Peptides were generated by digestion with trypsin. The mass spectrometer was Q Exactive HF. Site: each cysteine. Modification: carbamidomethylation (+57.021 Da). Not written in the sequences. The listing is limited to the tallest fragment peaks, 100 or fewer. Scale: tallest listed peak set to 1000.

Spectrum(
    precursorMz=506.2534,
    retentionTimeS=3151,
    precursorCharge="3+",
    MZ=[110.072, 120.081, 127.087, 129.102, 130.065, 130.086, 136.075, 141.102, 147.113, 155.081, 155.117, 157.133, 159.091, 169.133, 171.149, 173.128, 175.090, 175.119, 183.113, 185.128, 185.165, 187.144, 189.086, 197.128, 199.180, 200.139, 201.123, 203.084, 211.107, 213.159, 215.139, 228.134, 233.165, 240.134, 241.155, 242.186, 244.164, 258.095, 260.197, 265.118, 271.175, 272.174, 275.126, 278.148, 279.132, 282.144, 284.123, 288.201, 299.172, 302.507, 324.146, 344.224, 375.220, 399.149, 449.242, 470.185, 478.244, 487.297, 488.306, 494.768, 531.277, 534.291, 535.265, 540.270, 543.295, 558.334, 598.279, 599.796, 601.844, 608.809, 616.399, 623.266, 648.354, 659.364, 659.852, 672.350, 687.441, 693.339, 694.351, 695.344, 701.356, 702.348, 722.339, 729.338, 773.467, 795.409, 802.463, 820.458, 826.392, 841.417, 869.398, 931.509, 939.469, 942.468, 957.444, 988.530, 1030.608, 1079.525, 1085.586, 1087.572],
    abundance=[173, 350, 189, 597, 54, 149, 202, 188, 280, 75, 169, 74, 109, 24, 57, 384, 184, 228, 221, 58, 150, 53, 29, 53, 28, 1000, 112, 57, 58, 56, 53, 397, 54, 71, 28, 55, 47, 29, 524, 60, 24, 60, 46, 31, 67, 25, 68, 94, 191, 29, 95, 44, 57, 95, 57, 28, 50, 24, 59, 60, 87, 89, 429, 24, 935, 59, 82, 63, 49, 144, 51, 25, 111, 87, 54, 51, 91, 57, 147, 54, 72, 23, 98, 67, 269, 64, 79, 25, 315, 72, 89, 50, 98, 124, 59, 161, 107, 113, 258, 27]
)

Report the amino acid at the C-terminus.
R (arginine).

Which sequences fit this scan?
* NWQHGVFIGATMR, 0.99

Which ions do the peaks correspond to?
y5+: 535.27
Imm-F: 120.08
y1+: 175.12
Imm-H: 110.07
y11++: 608.81
y6+: 648.35
Imm-W: 159.09
b6+: 722.34
b7+: 869.40
y7+: 795.41
y12-NH3++: 693.34
y4+: 478.24
b5+: 623.27
Further peaks fit a co-eluting peptide: NLAMPGEDAKLDLK (3+, m/z 505.60): y1+ 147.11, b2+ 228.13, y2+ 260.20, b3+ 299.17, y3+ 375.22, y4+ 488.31, y5+ 616.40, y6+ 687.44, y7+ 802.46, y8+ 931.51, y9+ 988.53, y10+ 1085.59